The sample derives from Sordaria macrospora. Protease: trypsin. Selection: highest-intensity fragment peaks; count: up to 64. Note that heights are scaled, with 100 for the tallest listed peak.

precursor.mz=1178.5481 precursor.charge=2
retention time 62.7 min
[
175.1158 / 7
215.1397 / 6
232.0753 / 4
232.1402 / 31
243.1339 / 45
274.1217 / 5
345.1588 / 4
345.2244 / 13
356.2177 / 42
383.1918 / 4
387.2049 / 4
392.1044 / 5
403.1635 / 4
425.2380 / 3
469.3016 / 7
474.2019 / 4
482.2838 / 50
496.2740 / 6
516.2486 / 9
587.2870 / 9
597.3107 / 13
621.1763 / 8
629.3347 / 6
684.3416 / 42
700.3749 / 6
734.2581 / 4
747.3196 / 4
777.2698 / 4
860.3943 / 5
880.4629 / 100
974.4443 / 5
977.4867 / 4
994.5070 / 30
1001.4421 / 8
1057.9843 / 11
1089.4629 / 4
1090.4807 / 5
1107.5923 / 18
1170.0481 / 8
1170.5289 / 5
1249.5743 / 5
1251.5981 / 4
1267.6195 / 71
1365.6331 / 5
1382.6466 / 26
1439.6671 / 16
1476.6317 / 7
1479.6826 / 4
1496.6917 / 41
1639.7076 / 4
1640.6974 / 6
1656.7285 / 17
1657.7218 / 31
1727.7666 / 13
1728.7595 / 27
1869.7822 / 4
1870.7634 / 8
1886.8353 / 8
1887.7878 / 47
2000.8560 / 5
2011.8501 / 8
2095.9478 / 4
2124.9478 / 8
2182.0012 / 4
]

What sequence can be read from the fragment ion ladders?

Precursor m/z = 1178.5481, charge = 2+, neutral mass = 2355.082 Da.

y ions in order from the C-terminus, measured from water plus a proton (19.018):
y2 232.1402: +213.1224 = tentatively G + R, or N + V, order unknown
y3 345.2244: +113.0842 = L/I
y4 482.2838: +137.0594 = H
y5 597.3107: +115.0269 = D
y6 684.3416: +87.0309 = S
y8 880.4629: +196.1213 = tentatively P + V, order unknown
y9 994.5070: +114.0441 = N
y10 1107.5923: +113.0853 = L/I
y11 1267.6195: +160.0272 = C(+57.02)
y12 1382.6466: +115.0271 = tentatively D
y13 1439.6671: +57.0205 = G
y14 1496.6917: +57.0246 = G
y15 1656.7285: +160.0368 = C(+57.02)
y16 1727.7666: +71.0381 = A
y17 1887.7878: +160.0212 = C(+57.02)
y18 2000.8560: +113.0682 = L/I
From: last y ion; to: whole peptide (MH+); difference: 355.23 = an unresolved gap

The b ions, taken from the N-terminus, build up from a proton (1.007):
b2 243.1339: +242.1266 = tentatively E + L/I, or K + N, order unknown
b3 356.2177: +113.0838 = L/I
b4 469.3016: +113.0839 = L/I
b5 629.3347: +160.0331 = C(+57.02)
b6 700.3749: +71.0402 = A
b7 860.3943: +160.0194 = C(+57.02)
b? 974.4443: +114.0500 = tentatively N, or G + G
b? 1089.4629: +115.0186 = tentatively D
b? 1476.6317: +387.1688 = an unresolved gap
b? 2124.9478: +648.3161 = an unresolved gap
Step from the last b ion to MH+ less water: 213.13 = tentatively G + R, or N + V, order unknown

So far the sequence reads [242.1266]LLC(cam)AC(cam)GG[115.0186]C(cam)LN[196.1213]SDHL[213.1224], with masses in place of the unread parts. L stands for leucine or isoleucine, which have the same mass.

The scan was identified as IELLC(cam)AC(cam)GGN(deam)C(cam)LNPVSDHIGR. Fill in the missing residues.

242.1266 Da is IE, whose residues add up to 242.127.
115.0186 Da is N(deam), whose residues add up to 115.027.
196.1213 Da is PV, whose residues add up to 196.121.
213.1224 Da is GR, whose residues add up to 213.123.
Whole peptide: calculated 2355.077 Da, measured 2355.082.

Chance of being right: 0.99
Peaks accounted for: a2 215.14; C(cam)A internal 232.08; y2 232.14; b2 243.13; LC(cam) internal 274.12; LC(cam)A internal 345.16; y3 345.22; b3 356.22; LLC(cam) internal 387.20; C(cam)AC(cam) internal 392.10; b4 469.30; y4 482.28; ELLC(cam) internal 516.25; y5 597.31; b5 629.33; y6 684.34; b6 700.37; b7 860.39; y8 880.46; b9 974.44; y9-NH3 977.49; y9 994.51; b10 1089.46; y10 1107.59; y11 1267.62; y12 1382.65; y13 1439.67; b13 1476.63; y14 1496.69; y15-NH3 1639.71; y15-NH3 13C 1640.70; y15 1656.73; y15 13C 1657.72; y16 1727.77; y17-H2O 1869.78; y17-NH3 1870.76; y17 1887.79; y18 2000.86; b18 2011.85; y19-H2O 2095.95; b19 2124.95